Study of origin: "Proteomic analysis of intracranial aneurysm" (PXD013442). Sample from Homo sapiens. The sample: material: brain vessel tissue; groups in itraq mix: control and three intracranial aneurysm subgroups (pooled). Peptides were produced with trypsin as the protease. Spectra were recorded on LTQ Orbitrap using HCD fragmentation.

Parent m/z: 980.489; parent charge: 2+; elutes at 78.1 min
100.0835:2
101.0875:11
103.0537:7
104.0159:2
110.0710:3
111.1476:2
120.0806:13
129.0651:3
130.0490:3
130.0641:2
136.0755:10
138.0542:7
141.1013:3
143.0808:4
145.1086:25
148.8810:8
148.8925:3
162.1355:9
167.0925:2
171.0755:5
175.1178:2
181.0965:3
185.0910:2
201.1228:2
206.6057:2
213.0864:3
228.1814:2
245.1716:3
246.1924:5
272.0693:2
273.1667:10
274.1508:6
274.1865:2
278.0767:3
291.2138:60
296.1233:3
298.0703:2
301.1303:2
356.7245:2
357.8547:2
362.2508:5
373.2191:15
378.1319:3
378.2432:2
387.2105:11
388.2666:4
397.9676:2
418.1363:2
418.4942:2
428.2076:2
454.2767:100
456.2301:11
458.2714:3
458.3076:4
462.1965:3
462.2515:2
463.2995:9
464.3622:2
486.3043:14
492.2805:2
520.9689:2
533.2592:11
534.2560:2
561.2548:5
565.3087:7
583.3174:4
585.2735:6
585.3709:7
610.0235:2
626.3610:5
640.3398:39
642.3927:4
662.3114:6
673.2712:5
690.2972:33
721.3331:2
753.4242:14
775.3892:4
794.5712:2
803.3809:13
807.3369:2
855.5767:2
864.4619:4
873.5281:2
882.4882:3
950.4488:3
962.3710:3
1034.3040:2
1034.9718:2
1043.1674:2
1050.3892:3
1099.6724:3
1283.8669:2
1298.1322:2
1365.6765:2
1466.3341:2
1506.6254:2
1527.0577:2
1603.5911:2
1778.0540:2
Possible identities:
- [iTRAQ4plex]-QNC[Propionamide]ELFEQLGEYK[iTRAQ4plex] (90%)
Bonds covered: 11 of 12
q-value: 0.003
Measured neutral mass: 1958.963 Da
Order taken from the database: E7-Q8
Fragment annotation: 120.0806 is immonium F, 136.0755 is immonium Y, 145.1086 is cleaved tag, 245.1716 is a1, 273.1667 is b1, 274.1865 is y1-NH3, 291.2138 is y1, 387.2105 is b2, 418.1363 is int(NC[Propionamide]E), 454.2767 is y2, 533.2592 is a3, 561.2548 is b3, 565.3087 is y3-H2O, 583.3174 is y3, 640.3398 is y4, 673.2712 is b4-NH3, 690.2972 is b4, 753.4242 is y5, 775.3892 is a5, 803.3809 is b5, 864.4619 is y6-NH3, 950.4488 is b6